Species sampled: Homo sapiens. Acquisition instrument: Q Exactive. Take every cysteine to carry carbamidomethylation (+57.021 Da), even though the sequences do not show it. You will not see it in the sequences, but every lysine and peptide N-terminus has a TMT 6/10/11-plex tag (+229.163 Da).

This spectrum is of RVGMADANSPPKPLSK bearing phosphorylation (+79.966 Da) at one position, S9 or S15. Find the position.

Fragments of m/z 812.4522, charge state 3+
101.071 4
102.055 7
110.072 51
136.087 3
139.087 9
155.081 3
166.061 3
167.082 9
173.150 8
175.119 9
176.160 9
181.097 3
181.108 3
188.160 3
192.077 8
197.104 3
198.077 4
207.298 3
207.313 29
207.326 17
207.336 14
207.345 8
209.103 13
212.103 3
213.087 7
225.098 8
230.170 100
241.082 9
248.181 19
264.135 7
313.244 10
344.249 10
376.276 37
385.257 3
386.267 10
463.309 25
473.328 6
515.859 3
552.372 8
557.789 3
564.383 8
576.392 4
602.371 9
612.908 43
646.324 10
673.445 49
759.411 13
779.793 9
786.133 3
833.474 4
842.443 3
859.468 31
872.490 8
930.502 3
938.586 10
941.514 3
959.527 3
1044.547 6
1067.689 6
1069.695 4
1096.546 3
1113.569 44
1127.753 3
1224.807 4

With the modification on S9 there is a fit to y2 at 463.309, y7++ at 612.908 and y4 at 673.445; with it on S15 there is not. With the modification at S9, the peptide reads RVGMADANS[Phospho]PPKPLSK.

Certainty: very strong
Fragment annotation: [(376.28, "y1 +K"), (463.31, "y2 +S"), (576.39, "y3 +L"), (673.45, "y4 +P"), (515.86, "y5++ +K"), (1127.75, "y6 +P"), (564.38, "y6++"), (1224.81, "y7 +P"), (612.91, "y7++"), (386.27, "b1 +R"), (859.47, "b6"), (930.50, "b7 +A"), (1044.55, "b8 +N"), (842.44, "b6-NH3"), (1113.57, "b9-H3PO4"), (779.79, "prec-H3PO4+++"), (552.37, "int(PPK)"), (230.17, "whole tag")]